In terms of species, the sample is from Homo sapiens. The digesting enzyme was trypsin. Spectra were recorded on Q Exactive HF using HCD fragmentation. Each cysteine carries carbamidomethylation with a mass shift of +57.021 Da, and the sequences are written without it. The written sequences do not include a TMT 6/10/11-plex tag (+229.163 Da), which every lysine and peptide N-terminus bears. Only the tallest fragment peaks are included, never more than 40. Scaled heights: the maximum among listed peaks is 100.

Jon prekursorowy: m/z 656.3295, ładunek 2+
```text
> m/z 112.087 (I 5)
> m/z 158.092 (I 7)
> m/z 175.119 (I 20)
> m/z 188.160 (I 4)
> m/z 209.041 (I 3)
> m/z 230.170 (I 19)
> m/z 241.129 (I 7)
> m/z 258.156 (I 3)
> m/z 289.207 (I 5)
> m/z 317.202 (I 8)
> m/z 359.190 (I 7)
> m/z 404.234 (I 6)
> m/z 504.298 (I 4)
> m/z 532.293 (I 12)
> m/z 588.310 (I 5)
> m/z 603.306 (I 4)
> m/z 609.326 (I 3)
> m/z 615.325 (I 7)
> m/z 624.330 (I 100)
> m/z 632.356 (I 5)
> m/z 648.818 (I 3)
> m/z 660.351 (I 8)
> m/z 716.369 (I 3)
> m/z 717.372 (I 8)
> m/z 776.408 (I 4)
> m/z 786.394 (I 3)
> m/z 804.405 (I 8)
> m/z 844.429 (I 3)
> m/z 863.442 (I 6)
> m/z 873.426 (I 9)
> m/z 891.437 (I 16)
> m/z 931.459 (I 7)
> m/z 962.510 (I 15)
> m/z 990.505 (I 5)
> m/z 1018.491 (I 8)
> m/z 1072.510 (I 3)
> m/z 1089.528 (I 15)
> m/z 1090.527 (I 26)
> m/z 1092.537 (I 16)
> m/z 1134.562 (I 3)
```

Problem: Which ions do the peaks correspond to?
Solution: 175.119 y1 | 317.202 b1 | 404.234 b2 | 532.293 b3 | 660.351 b4 | 717.372 b5 | 804.405 b6 | 891.437 b7 | 990.505 b8 | 158.092 y1-NH3 | 258.156 y2-CH4SO | 588.310 y6-CH4SO | 716.369 y7-CH4SO | 844.429 y8-CH4SO | 931.459 y9-CH4SO | 786.394 b6-H2O | 873.426 b7-H2O | 289.207 a1 | 504.298 a3 | 632.356 a4 | 776.408 a6 | 863.442 a7 | 962.510 a8 | 624.330 p-CH4SO++ | 112.087 R-NH3 immonium | 230.170 cleaved tag

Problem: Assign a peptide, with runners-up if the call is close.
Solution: {"SSQQGSSVM(+15.99)R": 0.99}